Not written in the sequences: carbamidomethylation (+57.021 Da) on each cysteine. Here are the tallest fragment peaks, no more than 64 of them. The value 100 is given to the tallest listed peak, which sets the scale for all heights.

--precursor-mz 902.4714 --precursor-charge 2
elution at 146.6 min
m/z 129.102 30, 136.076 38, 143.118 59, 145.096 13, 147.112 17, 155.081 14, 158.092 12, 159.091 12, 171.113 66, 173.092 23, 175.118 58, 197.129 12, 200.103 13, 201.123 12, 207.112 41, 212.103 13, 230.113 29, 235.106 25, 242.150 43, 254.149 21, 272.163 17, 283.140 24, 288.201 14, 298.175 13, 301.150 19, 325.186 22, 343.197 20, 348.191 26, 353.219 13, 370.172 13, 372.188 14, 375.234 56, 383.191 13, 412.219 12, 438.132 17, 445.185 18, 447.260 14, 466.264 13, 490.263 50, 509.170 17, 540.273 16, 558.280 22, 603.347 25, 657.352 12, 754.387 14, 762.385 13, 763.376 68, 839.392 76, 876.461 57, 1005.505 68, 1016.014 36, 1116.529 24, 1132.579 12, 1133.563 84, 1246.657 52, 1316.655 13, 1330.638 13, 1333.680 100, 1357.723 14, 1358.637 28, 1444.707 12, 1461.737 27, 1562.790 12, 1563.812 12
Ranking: {"AVATQSLQELCIN[+0.9840]SIR": 0.99}
Mods: deamidation on N13
Elemental formula: C75H130N22O27S
Monoisotopic mass: 1802.9196 Da
Observed mass: 1802.928 Da
Residues whose order the peaks leave open: A1-V2
Fragment ions: 143.118 is a2 | 145.096 is internal AT-CO | 155.081 is internal AT-H2O | 158.092 is y1-NH3 | 171.113 is b2 | 173.092 is internal AT | 175.118 is y1 | 201.123 is internal SL | 212.103 is internal TQ-H2O | 230.113 is internal TQ | 242.150 is b3 | 254.149 is internal VAT-H2O | 272.163 is internal VAT | 283.140 is internal ATQ-H2O | 288.201 is y2 | 301.150 is internal ATQ | 325.186 is b4-H2O | 343.197 is b4 | 375.234 is y3 | 490.263 is y4 | 540.273 is b6-H2O | 603.347 is y5 | 763.376 is y6 | 876.461 is y7 | 1005.505 is y8 | 1116.529 is y9-NH3 | 1133.563 is y9 | 1246.657 is y10 | 1316.655 is y11-NH3 | 1333.680 is y11 | 1444.707 is y12-NH3 | 1461.737 is y12 | 1562.790 is y13

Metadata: The sample: organism: cyanobacterial consortium (Candidatus Phormidium alkaliphilum with heterotrophic bacteria); material: cell pellet; treatment: 13C-bicarbonate (2% 13C); setting: stirred photobioreactor, 16:8 h light:dark. The proteins underwent trypsin digestion. For these measurements the instrument was Q Exactive and fragmentation was done by HCD.